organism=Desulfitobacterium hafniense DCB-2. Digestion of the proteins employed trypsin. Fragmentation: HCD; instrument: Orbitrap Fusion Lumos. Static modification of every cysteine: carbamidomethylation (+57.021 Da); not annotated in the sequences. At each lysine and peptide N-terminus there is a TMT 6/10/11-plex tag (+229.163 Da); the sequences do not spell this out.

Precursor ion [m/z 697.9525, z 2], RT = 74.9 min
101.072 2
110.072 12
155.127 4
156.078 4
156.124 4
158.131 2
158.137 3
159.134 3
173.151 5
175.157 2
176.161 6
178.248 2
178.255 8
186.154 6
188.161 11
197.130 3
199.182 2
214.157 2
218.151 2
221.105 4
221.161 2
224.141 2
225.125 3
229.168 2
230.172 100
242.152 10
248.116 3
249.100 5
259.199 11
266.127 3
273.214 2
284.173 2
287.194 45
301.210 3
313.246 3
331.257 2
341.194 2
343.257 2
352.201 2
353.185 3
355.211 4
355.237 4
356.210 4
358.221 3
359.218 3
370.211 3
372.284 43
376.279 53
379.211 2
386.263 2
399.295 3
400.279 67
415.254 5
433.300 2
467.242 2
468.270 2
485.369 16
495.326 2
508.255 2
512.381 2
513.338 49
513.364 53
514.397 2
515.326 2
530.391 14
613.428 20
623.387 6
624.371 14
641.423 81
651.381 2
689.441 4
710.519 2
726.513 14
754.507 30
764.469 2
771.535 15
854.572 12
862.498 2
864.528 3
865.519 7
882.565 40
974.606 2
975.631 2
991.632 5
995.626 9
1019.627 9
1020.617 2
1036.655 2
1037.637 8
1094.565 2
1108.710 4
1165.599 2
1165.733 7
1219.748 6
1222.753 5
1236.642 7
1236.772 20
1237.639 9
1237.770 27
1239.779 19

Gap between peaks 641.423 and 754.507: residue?
The gap is 113.084, which matches leucine or isoleucine (L/I), residue mass 113.084.

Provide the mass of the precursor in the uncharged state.
Taking the proton mass 1.00728 off the m/z and then multiplying by 2 gives 1393.890 Da.

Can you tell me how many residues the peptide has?
A total of 8 residues.

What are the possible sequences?
GLLQLQHK (high, 99%)

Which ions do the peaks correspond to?
230.172 -> tag ion | 641.423 -> b4+ | 400.279 -> b2+ | 376.279 -> y1+ | 513.364 -> b3+ | 513.338 -> y2+ | 287.194 -> b1+ | 372.284 -> a2+ | 882.565 -> b6+ | 754.507 -> b5+ | 613.428 -> a4+ | 485.369 -> a3+ | 624.371 -> y3-NH3+ | 726.513 -> a5+ | 110.072 -> imm(H) | 854.572 -> a6+ | 259.199 -> a1+ | 242.152 -> int. LQ | 995.626 -> y6+ | 1019.627 -> b7+ | 865.519 -> y5-NH3+ | 623.387 -> y3-H2O+ | 991.632 -> a7+ | 355.237 -> int. LLQ | 689.441 -> p-NH3++ | 1108.710 -> y7+ | 266.127 -> int. QH | 370.211 -> int. QLQ | 101.072 -> imm(Q) | 214.157 -> int. LQ-CO | 379.211 -> int. LQH | 495.326 -> y2-H2O+

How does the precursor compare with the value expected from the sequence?
We calculate m/z 697.9478, so the error is +6.7 ppm.

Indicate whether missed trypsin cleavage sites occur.
No.

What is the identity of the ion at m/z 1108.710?
Peak m/z 1108.710 -> y7+: the last 7 residues (LLQLQHK), charge 1+.

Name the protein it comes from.
NADH-quinone oxidoreductase subunit B (nuoB, B8FRK6), residues 152 to 159.